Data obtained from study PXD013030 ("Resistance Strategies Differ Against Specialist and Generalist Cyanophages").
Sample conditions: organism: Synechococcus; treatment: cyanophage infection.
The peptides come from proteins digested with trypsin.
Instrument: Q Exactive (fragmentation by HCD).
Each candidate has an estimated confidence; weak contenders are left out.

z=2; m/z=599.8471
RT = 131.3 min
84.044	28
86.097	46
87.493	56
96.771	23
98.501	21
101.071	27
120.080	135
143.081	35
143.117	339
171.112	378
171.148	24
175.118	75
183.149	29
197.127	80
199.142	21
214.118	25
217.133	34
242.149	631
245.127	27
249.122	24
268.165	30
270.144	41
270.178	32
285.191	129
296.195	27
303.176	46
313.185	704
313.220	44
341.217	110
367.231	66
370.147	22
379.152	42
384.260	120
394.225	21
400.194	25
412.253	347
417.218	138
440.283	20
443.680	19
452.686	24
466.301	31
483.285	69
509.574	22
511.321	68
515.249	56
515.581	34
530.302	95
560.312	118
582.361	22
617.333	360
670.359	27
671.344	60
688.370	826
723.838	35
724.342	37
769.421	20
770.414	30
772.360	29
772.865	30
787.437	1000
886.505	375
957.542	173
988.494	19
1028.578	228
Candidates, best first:
1. AVAAVVASLNQR (0.99)
Modified residues: none
Molecular formula: C51H91N17O16
Monoisotopic mass: 1197.6830 Da
Precursor error: -2.8 ppm
Observed mass: 1197.680 Da
Residues the ladder does not order: A1-V2
Peak annotations: 787.437: y7+ | 688.370: y6+ | 313.185: b4+ | 242.149: b3+ | 171.112: b2+ | 886.505: y8+ | 617.333: y5+ | 412.253: b5+ | 143.117: a2+ | 1028.578: y10+ | 957.542: y9+ | 417.218: y3+ | 285.191: a4+ | 384.260: a5+ | 341.217: int VAAV | 530.302: y4+ | 175.118: y1+ | 511.321: b6+ | 671.344: y6-NH3+ | 303.176: y2+ | 86.097: imm L/I | 143.081: int AA | 270.178: int AVV | 770.414: y7-NH3+ | 84.044: imm Q-NH3 | 101.071: imm Q | 670.359: y6-H2O+ | 400.194: y3-NH3+ | 171.148: int VV-CO | 582.361: b7+ | 199.142: int VV | 394.225: y7++ | 769.421: y7-H2O+